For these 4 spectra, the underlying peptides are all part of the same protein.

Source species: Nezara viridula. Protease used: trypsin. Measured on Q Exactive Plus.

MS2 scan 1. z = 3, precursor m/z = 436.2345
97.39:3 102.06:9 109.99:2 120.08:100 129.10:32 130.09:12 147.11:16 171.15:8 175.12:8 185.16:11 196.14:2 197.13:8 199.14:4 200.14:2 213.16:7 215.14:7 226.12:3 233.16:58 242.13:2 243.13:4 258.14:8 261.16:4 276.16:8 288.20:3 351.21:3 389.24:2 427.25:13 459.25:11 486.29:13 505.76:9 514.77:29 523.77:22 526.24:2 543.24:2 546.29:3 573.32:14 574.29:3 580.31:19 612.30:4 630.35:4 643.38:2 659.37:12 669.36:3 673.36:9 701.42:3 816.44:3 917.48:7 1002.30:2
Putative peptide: FIETDKSPLEK (prob. 0.99)
Assigned peaks: {"imm(E)": 102.06, "imm(F)": 120.08, "y1-H2O": 129.10, "y1-NH3": 130.09, "y1": 147.11, "IE-CO internal": 215.14, "a2": 233.16, "IE internal": 243.13, "y2-H2O": 258.14, "b2": 261.16, "y2": 276.16, "y6 2+": 351.21, "y3": 389.24, "y8 2+": 459.25, "y4": 486.29, "y9-H2O 2+": 514.77, "y9 2+": 523.77, "y5": 573.32, "y10 2+": 580.31, "y6": 701.42, "y7": 816.44, "y8": 917.48}

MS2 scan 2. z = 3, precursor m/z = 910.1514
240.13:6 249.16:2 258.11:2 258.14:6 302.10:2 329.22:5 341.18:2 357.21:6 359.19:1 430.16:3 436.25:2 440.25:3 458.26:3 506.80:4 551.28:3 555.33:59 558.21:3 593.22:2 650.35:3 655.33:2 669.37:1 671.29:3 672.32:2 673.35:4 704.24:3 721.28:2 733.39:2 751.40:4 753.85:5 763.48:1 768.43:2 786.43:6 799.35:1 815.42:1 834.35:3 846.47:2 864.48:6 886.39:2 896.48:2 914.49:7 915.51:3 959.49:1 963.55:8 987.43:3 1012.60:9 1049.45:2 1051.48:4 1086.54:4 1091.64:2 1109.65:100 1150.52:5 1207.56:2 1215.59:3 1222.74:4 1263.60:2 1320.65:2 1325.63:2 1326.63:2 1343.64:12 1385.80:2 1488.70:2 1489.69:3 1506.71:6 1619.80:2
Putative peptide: VSAVTSQLQGDEQYIPPLQDVTLVK (prob. 0.99)
Assigned peaks: {"b3-H2O": 240.13, "EQ internal": 258.11, "b3": 258.14, "GDE internal": 302.10, "a4": 329.22, "b4": 357.21, "SAVT internal": 359.19, "QGDE internal": 430.16, "PPLQ internal": 436.25, "b5-H2O": 440.25, "b5": 458.26, "y9 2+": 506.80, "PPLQD internal": 551.28, "y10 2+": 555.33, "PPLQDV internal": 650.35, "b7-H2O": 655.33, "b7": 673.35, "b8": 786.43, "b9-H2O": 896.48, "b9": 914.49, "y9": 1012.60, "b11": 1086.54, "y10-H2O": 1091.64, "y10": 1109.65, "b12": 1215.59, "y11": 1222.74, "b13-H2O": 1325.63, "b13-NH3": 1326.63, "b13": 1343.64, "y12": 1385.80, "b14-H2O": 1488.70, "b14-NH3": 1489.69, "b14": 1506.71, "b15": 1619.80}

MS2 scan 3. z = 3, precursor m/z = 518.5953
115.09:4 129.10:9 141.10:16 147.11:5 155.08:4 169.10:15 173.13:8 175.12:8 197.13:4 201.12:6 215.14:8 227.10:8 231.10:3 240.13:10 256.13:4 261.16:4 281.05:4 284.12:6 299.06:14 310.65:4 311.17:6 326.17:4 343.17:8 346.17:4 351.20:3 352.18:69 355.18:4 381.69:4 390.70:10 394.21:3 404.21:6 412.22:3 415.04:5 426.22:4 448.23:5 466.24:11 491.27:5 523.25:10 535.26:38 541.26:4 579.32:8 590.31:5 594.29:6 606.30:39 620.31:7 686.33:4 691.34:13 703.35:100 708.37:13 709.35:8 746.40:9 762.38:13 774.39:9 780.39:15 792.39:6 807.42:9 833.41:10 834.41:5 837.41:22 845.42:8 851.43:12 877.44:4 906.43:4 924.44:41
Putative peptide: EKGPEPAAAPASSWR (prob. 0.99)
Assigned peaks: {"PA-CO internal": 141.10, "GP internal": 155.08, "PA internal": 169.10, "y1": 175.12, "PE internal": 227.10, "b2-H2O": 240.13, "PAS internal": 256.13, "GPE internal": 284.12, "b6-H2O 2+": 310.65, "y6-H2O 2+": 343.17, "b7-H2O 2+": 346.17, "y6 2+": 352.18, "b7 2+": 355.18, "b8-H2O 2+": 381.69, "b8 2+": 390.70, "b4-H2O": 394.21, "b4": 412.22, "b9 2+": 426.22, "y3": 448.23, "b5-H2O": 523.25, "y4": 535.26, "b5": 541.26, "y5": 606.30, "y12 2+": 620.31, "y6-NH3": 686.33, "b7-H2O": 691.34, "y6": 703.35, "b7": 709.35, "b8-H2O": 762.38, "y7": 774.39, "b8": 780.39, "b9-H2O": 833.41, "y8": 845.42, "b9": 851.43}

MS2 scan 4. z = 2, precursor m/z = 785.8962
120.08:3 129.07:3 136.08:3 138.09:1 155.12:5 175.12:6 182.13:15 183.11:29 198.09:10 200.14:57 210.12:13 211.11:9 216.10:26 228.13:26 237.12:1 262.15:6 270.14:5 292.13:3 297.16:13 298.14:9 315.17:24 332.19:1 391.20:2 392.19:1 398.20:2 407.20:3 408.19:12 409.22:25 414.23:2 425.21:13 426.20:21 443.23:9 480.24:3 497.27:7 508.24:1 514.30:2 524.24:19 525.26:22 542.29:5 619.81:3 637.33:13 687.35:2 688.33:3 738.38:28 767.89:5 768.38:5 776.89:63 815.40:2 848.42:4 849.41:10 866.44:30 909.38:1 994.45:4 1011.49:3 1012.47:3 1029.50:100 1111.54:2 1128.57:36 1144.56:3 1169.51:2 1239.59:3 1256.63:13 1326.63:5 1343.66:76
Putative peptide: QVSQVYQTIDFSR (prob. 0.99)
Assigned peaks: {"imm(F)": 120.08, "imm(Y)": 136.08, "y1": 175.12, "SQ-H2O internal": 198.09, "a2": 200.14, "b2-H2O": 210.12, "b2-NH3": 211.11, "SQ internal": 216.10, "b2": 228.13, "y2": 262.15, "YQ internal": 292.13, "b3-H2O": 297.16, "b3-NH3": 298.14, "b3": 315.17, "QVY internal": 391.20, "y3-NH3": 392.19, "y3": 409.22, "VSQV internal": 414.23, "b4-H2O": 425.21, "b4-NH3": 426.20, "b4": 443.23, "a5": 514.30, "b5-NH3": 525.26, "b5": 542.29, "y10-H2O 2+": 619.81, "y5": 637.33, "b6-H2O": 687.35, "b6-NH3": 688.33, "y6": 738.38, "prec-H2O 2+": 776.89, "b7-H2O": 815.40, "y7-H2O": 848.42, "y7-NH3": 849.41, "y7": 866.44, "y8-H2O": 1011.49, "y8-NH3": 1012.47, "y8": 1029.50, "y9-NH3": 1111.54, "y9": 1128.57, "b10-H2O": 1144.56, "y10": 1256.63, "y11-NH3": 1326.63, "y11": 1343.66}

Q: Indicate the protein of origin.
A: Eukaryotic translation initiation factor 3 subunit A (NEZAVI_LOCUS12718, A0A9P0HMB6).

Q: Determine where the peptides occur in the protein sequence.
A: FIETDKSPLEK (343-353), VSAVTSQLQGDEQYIPPLQDVTLVK (409-433), QVSQVYQTIDFSR (437-449), EKGPEPAAAPASSWR (915-929).

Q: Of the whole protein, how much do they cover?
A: The coverage comes to 64 of 1173 residues, or 5%.